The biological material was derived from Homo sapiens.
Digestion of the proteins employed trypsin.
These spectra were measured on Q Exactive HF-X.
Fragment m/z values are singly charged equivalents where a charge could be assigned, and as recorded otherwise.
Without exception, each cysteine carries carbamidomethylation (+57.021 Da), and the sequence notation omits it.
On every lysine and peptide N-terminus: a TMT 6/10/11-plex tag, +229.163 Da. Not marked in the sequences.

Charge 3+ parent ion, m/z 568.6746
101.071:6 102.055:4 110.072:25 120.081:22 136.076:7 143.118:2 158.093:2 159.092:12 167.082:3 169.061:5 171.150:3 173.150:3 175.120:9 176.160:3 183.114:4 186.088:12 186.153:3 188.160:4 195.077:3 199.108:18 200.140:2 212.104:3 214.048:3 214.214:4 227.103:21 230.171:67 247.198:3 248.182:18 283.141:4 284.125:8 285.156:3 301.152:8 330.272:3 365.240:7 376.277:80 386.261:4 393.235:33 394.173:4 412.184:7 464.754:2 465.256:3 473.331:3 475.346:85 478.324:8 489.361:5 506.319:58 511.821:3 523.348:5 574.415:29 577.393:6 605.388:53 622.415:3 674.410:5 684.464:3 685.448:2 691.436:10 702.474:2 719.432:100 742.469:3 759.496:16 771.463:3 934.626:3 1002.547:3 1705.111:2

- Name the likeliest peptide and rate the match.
  * YLVNPEGQVVK	99%

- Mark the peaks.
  {"y1": 376.28, "y2": 475.35, "y3": 574.42, "y4": 702.47, "y5": 759.50, "b1": 393.24, "b2": 506.32, "b3": 605.39, "b4": 719.43, "b7": 1002.55, "y4-H2O": 684.46, "y4-NH3": 685.45, "y5-NH3": 742.47, "a1": 365.24, "a2": 478.32, "a3": 577.39, "a4": 691.44, "internal GQ-CO": 158.09, "internal GQ": 186.09, "internal PE-CO": 199.11, "internal NP": 212.10, "internal PE": 227.10, "internal PEG": 284.13, "internal GQV": 285.16, "internal PEGQ": 412.18, "imm. Q": 101.07, "imm. E": 102.06, "imm. Y": 136.08, "whole tag": 230.17}

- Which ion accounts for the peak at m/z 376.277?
  m/z 376.277 is identified as y1, representing the last residue (K), charge 1+.

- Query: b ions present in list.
  b1, b2, b3, b4 and b7.

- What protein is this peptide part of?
  Probable glutathione peroxidase 8 (GPX8, Q8TED1), residues 169 to 179.